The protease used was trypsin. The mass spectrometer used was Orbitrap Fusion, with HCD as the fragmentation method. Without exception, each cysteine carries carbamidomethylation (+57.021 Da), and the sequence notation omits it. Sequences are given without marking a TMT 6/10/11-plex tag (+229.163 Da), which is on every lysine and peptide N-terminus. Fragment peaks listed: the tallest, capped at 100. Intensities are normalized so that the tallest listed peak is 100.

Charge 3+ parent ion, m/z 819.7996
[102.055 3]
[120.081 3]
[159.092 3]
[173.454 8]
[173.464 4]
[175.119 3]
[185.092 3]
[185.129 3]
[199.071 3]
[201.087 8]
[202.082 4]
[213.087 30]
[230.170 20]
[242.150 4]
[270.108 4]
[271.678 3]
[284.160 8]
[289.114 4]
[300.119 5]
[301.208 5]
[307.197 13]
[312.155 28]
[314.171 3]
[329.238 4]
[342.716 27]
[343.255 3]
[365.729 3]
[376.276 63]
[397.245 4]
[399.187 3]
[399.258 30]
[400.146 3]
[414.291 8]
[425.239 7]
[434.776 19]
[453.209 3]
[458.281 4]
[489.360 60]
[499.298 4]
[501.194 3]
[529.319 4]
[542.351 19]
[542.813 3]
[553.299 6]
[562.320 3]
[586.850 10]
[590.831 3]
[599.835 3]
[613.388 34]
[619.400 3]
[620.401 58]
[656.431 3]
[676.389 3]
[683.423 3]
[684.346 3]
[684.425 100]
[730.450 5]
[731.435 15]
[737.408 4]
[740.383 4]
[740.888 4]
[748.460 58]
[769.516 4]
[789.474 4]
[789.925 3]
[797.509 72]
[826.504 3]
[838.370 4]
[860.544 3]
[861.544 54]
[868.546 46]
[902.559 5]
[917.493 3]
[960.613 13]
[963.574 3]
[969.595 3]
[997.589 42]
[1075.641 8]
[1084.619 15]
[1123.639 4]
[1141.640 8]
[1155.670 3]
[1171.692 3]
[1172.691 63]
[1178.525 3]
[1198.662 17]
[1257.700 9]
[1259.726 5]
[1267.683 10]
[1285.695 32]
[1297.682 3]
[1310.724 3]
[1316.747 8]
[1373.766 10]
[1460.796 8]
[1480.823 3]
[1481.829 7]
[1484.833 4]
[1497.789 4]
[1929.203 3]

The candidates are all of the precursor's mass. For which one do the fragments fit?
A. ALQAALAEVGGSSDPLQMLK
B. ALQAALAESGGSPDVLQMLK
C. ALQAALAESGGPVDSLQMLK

Option: B; peptide: ALQAALAESGGSPDVLQMLK.

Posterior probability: 0.99
Peak identities: 102.055 [imm(E)], 185.092 [SP internal], 185.129 [AL internal], 201.087 [AE internal], 202.082 [SGG internal], 213.087 [PD internal], 230.170 [tag ion], 242.150 [LQ internal], 289.114 [SGGS internal], 300.119 [SPD internal], 301.208 [b1], 312.155 [PDV internal], 314.171 [LAE internal], 376.276 [y1], 399.187 [SPDV internal], 414.291 [b2], 425.239 [PDVL internal], 489.360 [y2], 529.319 [y7-18^2+], 542.351 [b3], 553.299 [PDVLQ internal], 586.850 [y8^2+], 613.388 [b4], 620.401 [y3], 656.431 [a5], 684.425 [b5], 730.450 [y4-18], 731.435 [y4-17], 748.460 [y4], 769.516 [a6], 797.509 [b6], 861.544 [y5], 868.546 [b7], 960.613 [y6], 969.595 [a8], 997.589 [b8], 1075.641 [y7], 1084.619 [b9], 1123.639 [b10-18], 1141.640 [b10], 1155.670 [y8-17], 1172.691 [y8], 1198.662 [b11], 1257.700 [a12], 1259.726 [y9], 1267.683 [b12-18], 1285.695 [b12], 1316.747 [y10], 1373.766 [y11], 1460.796 [y12], 1497.789 [b14]